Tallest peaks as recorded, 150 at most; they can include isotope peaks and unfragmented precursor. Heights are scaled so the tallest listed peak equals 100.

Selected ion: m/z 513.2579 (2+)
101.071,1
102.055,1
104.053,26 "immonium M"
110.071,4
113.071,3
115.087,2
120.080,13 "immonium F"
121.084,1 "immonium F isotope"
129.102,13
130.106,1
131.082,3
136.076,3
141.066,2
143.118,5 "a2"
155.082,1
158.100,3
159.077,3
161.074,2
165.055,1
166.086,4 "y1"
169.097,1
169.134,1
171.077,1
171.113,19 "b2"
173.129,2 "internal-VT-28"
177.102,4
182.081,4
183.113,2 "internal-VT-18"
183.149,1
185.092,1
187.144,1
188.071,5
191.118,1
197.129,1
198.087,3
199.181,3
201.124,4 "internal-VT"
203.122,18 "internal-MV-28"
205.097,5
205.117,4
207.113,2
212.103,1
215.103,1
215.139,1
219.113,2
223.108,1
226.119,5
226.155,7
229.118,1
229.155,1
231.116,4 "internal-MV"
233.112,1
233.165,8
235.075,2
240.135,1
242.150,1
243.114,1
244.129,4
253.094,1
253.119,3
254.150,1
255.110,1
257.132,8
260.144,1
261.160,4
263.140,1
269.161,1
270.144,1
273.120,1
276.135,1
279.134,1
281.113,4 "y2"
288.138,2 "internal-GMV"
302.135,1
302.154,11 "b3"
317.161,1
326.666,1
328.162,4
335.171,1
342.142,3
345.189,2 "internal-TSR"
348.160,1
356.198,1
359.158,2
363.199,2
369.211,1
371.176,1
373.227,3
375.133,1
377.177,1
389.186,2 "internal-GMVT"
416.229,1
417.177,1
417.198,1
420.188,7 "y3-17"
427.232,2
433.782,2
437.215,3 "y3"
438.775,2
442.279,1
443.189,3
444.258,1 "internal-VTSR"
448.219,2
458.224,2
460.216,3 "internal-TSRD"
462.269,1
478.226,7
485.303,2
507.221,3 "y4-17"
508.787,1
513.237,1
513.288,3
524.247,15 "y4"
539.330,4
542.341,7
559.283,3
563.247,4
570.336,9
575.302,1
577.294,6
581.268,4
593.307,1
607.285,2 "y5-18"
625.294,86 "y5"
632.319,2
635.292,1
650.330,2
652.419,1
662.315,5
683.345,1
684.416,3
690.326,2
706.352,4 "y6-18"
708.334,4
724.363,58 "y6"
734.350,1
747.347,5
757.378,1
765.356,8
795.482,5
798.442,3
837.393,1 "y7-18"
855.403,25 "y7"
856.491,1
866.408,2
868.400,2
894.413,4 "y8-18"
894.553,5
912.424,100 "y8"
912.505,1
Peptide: IGMVTSRDF - 99%
Calculated mass: 1024.5012 Da
Intensity explained: 59%
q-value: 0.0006

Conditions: Sample organism: Caenorhabditis elegans. Conditions of this sample: strain: syp-4::ha(ie29); gfp::cosa-1(meIs8); genotype: HA-tagged SYP-4, GFP-tagged COSA-1; material: meiotic nuclei from germline; time: young adult (48 hours after L1); medium: peptone-enriched nematode growth medium with E. coli OP50; treatment: bait: anti-HA antibody (SYP-4::HA); extract: anti-HA immunoprecipitation, in-gel digestion. Enzyme used for proteolysis: chymotrypsin.